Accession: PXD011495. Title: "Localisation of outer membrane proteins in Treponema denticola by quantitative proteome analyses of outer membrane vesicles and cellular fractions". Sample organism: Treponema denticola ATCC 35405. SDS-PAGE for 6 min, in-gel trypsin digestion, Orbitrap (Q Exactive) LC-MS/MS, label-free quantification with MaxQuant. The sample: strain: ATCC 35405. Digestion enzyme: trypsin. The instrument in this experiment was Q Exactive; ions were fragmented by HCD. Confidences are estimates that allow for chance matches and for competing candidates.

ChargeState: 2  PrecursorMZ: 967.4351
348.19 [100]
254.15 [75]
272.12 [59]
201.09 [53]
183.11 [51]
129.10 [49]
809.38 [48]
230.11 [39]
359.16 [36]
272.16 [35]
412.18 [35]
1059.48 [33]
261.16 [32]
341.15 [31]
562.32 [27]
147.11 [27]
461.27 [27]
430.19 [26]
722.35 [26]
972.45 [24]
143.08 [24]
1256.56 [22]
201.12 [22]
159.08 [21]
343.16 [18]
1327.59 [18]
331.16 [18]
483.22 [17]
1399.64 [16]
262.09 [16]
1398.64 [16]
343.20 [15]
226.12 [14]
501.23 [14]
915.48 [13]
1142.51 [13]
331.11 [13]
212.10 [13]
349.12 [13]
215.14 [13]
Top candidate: ISAAEAANM(ox)SYSC(cam)TISNK
Est. probability: 99%
PTMs: oxidation on M9 and carbamidomethylation on C13; Formula: C78H128N22O31S2; Precursor error: -0.0 ppm; Taxon: Treponema denticola
Fragment annotation:
y1 147.11
y2 261.16
y3 348.19
y4 461.27
y5 562.32
y6 722.35
y7 809.38
y8 972.45
y9 1059.48
b2 201.12
b3 272.16
b4 343.20
y1-18 129.10
y3-17 331.16
y10-64 1142.51
y11-64 1256.56
y12-64 1327.59
y13-64 1398.64
b2-18 183.11
b3-18 254.15
AA internal 143.08
SA internal 159.08
AE internal 201.09
SAA-18 internal 212.10
TI internal 215.14
SAA internal 230.11
NM(ox) internal 262.09
AAE internal 272.12
NM(ox)S-18 internal 331.11
AAEA internal 343.16
NM(ox)S internal 349.12
SAAE internal 359.16
y13-64 isotope 1399.64